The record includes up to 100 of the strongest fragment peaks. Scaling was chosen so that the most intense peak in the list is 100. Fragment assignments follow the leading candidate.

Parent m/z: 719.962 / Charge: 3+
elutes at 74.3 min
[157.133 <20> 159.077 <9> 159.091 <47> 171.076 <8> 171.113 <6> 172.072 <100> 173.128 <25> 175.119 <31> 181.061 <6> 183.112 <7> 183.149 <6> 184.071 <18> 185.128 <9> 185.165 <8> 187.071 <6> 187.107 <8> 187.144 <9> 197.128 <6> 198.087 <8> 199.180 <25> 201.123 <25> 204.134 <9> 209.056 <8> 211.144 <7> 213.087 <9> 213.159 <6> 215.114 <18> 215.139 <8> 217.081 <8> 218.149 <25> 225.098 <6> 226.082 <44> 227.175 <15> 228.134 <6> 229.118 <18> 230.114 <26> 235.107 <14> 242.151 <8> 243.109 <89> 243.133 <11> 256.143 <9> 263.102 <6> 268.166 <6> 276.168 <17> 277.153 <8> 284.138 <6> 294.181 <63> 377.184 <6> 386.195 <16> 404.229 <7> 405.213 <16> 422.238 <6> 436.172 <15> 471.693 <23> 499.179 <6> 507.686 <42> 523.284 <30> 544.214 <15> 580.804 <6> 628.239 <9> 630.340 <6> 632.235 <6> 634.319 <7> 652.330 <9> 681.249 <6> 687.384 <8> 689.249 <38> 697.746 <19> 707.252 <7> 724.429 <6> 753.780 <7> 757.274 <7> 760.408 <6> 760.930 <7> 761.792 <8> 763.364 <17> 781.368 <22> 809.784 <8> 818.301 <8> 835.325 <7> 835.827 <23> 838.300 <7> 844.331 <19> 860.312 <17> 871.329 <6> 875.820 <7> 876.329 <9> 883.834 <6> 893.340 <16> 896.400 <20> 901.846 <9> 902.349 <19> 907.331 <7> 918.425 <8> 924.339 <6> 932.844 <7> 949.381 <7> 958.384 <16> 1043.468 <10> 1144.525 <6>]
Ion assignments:
ion	m/z
y2	294.18
y3	422.24
y4	523.28
y5	652.33
y6	781.37
y7	896.40
y8	1043.47
y9	1144.53
y13(2+)	844.33
y14(2+)	901.85
y15(2+)	958.38
b2	172.07
b3	243.11
y2-H2O	276.17
y2-NH3	277.15
y3-H2O	404.23
y3-NH3	405.21
y5-H2O	634.32
y6-H2O	763.36
y12-H2O(2+)	761.79
y13-H2O(2+)	835.33
y13-NH3(2+)	835.83
y14-NH3(2+)	893.34
y15-H2O(2+)	949.38
b3-H2O	225.10
b3-NH3	226.08
a3	215.11
internal AI-CO	157.13
internal AI	185.13
internal ID-CO	201.12
internal ID	229.12
internal TQ	230.11
internal DF-CO	235.11
internal GAI	242.15
internal DF	263.10
internal TQF	377.18
imm(W)	159.09
Top hit: NGAIDFGWDTFDEETQFK + a calcium ion in place of two protons (+37.947 Da) (site open)
ID confidence: probable
Measured neutral mass: 2156.864 Da

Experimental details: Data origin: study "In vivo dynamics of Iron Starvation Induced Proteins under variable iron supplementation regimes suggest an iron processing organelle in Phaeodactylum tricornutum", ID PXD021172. Origin (species): Phaeodactylum tricornutum. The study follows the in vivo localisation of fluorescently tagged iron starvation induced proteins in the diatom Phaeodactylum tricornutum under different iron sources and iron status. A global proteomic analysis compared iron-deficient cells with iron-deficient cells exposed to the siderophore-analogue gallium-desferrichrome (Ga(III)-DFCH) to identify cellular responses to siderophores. Recorded for this sample: material: cells. Peptides were produced with trypsin as the protease. Instrument: Q Exactive Plus.